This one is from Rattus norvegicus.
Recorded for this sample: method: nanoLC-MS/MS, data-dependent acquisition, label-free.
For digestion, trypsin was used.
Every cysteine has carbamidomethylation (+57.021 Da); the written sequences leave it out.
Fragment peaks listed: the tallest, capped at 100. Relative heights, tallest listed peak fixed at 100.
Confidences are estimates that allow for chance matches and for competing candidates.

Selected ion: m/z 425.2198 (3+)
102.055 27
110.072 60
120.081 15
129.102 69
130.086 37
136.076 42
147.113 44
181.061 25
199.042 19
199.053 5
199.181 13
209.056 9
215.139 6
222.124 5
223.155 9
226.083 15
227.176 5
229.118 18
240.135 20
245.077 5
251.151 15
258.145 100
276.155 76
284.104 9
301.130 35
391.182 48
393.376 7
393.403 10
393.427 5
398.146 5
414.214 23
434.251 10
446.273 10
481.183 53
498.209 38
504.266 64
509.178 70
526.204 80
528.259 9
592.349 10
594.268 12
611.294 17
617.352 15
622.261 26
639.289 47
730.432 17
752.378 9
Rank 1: ENYHLILDEK
Match confidence: 0.99
Mods: none | Formula: C57H88N14O19 | Monoisotopic mass: 1272.6350 Da | Precursor error: +2.0 ppm | Share of listed intensity explained: 70% | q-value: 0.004 | From protein: Beta-glucuronidase (Gusb, P06760) | Location: 563-572 | Species: Rattus norvegicus | Observed mass: 1272.638 Da | Termini: one end was not made by the enzyme | Residues the ladder does not order: E1-Y3
Peak labels: 147.113 = y1; 276.155 = y2; 391.182 = y3; 504.266 = y4; 617.352 = y5; 730.432 = y6; 434.251 = y7++; 129.102 = y1-H2O; 130.086 = y1-NH3; 258.145 = y2-H2O; 226.083 = b2-H2O; 526.204 = b4-H2O; 639.289 = b5-H2O; 752.378 = b6-H2O; 102.055 = a1; 199.181 = int LI-CO; 223.155 = int HL-CO; 227.176 = int LI; 229.118 = int LD; 245.077 = int DE; 251.151 = int HL; 301.130 = int YH; 414.214 = int YHL; 528.259 = int NYHL; 110.072 = imm(H); 136.076 = imm(Y)